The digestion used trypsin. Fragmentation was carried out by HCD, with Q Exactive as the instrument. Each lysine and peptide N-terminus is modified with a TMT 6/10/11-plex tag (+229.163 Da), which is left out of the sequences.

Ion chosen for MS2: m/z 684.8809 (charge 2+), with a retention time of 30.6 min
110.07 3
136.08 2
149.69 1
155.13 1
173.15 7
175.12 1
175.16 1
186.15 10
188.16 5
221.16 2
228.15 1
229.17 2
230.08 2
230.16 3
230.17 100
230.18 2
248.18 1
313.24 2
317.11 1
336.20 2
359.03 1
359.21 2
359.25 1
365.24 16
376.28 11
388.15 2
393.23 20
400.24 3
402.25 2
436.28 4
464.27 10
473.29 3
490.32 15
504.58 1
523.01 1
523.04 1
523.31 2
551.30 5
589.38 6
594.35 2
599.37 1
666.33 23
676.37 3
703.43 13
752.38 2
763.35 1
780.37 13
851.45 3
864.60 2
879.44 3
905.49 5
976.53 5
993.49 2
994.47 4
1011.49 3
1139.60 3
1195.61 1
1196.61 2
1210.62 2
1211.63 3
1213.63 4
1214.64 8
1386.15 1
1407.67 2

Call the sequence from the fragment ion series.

Taking the precursor at m/z 684.8809 with its charge of 2+, we get a neutral mass of 1367.747 Da.

y series (read from the C-terminus; start 19.018, water plus a proton):
y1 376.28: +357.26 = K(+229.16)
y2 490.32: +114.04 = N
y3 589.38: +99.06 = V
y4 703.43: +114.05 = N
y6 905.49: +202.06 = a gap consistent with A + M, or C + V, or D + S
y7 976.53: +71.04 = A
From the last y ion to the whole peptide (MH+): 392.22 = Y with the terminal +229.16

Series: b; read from: N-terminus; start: a proton (1.007):
b1 393.23: +392.22 = Y with the terminal +229.16
b2 464.27: +71.04 = A
b3 551.30: +87.03 = S
b4 666.33: +115.03 = D
b5 780.37: +114.04 = N
b6 879.44: +99.07 = V
b7 993.49: +114.05 = N
Step from the last b ion to MH+ less water: 357.25 = K(+229.16)

Assigned peptide YASDNVNK, theoretical mass 1367.745 Da.

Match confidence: 99%
Annotated peaks: y1 +K at 376.28; y2 +N at 490.32; y3 +V at 589.38; y4 +N at 703.43; y6 +SD at 905.49; y7 +A at 976.53; b1 +Y at 393.23; b2 +A at 464.27; b3 +S at 551.30; b4 +D at 666.33; b5 +N at 780.37; b6 +V at 879.44; b7 +N at 993.49; y1-NH3 at 359.25; y2-NH3 at 473.29; b5-NH3 at 763.35; a1 at 365.24; a2 at 436.28; a3 at 523.31; a5 at 752.38; a6 at 851.45; precursor-NH3^2 at 676.37; internal-DN at 230.08; internal-SDN at 317.11; internal-ASDN at 388.15; Imm-Y at 136.08; cleaved tag at 230.17